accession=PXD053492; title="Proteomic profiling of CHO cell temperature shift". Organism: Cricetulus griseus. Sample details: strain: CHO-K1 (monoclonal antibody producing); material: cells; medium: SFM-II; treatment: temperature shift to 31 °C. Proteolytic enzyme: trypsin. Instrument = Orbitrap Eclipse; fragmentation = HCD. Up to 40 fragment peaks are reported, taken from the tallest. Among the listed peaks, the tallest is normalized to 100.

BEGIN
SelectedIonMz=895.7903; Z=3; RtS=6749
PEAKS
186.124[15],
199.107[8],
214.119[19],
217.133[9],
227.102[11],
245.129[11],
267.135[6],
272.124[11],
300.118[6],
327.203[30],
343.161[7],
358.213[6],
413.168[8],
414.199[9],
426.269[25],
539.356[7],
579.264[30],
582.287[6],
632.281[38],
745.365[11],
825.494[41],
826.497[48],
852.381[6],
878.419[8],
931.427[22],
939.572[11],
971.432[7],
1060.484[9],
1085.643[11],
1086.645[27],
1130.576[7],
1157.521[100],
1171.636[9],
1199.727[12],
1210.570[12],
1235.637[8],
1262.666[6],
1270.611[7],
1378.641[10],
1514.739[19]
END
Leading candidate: NVLVIGTTGSQTPFLPEGELPEC[Carbamidomethyl]AR
Posterior probability: 0.90
Could also be: none
Modifications: carbamidomethylation on C23 | Precursor error: +0.4 ppm | Explained intensity: 62% | Backbone bonds with an ion: 11 of 24 | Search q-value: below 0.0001 | Precursor neutral mass: 2684.349 Da
Matched peaks: 632.281 is y(5), 745.365 is y(6), 931.427 is y(8), 1060.484 is y(9), 1157.521 is y(10), 579.264 is y(10)(2+), 1270.611 is y(11), 1514.739 is y(13), 214.119 is b(2), 327.203 is b(3), 426.269 is b(4), 539.356 is b(5), 1171.636 is b(12), 186.124 is a(2), 199.107 is TP internal, 217.133 is PF-CO internal, 227.102 is PE internal, 245.129 is PF internal, 358.213 is PFL internal, 413.168 is PEGE internal, 414.199 is SQTP internal